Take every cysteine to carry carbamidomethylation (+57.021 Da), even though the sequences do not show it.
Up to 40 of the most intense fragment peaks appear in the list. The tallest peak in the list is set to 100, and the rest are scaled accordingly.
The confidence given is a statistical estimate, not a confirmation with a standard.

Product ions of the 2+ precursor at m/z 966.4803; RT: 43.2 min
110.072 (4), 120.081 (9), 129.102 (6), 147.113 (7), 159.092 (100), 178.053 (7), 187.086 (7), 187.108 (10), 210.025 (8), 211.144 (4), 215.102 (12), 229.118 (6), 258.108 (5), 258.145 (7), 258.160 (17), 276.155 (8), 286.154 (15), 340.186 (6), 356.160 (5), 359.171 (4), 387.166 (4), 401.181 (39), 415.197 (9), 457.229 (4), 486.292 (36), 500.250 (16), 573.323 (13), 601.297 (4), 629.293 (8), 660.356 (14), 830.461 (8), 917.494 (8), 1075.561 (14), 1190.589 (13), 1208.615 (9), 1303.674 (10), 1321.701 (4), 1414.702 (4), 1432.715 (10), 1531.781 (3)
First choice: DVWVELDGTSGLSSPLEK - 99%
Mods: none
Matched intensity: 86%
Backbone bonds with an ion: 13 of 17
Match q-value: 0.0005
Precursor neutral mass: 1930.946 Da
Residues whose order the peaks leave open: D1-V2, G8-T9, G11-L12, P15-L16
Explained peaks: 159.09 immonium W, 401.18 b3, 486.29 y4, 258.16 internal-VW-CO, 500.25 b4, 286.15 internal-VW, 660.36 y6, 1075.56 y11, 1190.59 y12, 573.32 y5, 215.10 b2, 1303.67 y13, 187.11 a2, 1432.72 y14, 415.20 internal-WVE, 276.16 y2, 917.49 y9, 830.46 y8, 629.29 b5, 147.11 y1, 258.15 y2-H2O, 229.12 internal-VE, 340.19 internal-PLE, 129.10 y1-H2O, 601.30 a5, 211.14 internal-PL, 1414.70 y14-H2O, 457.23 internal-VELD, 1531.78 y15

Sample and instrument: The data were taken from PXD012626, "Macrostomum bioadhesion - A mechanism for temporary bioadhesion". Sample species: Macrostomum lignano. Conditions of this sample: strain: DV1; material: adhesive footprints. Digestion protease: trypsin. Which instrument and fragmentation? Q Exactive and HCD.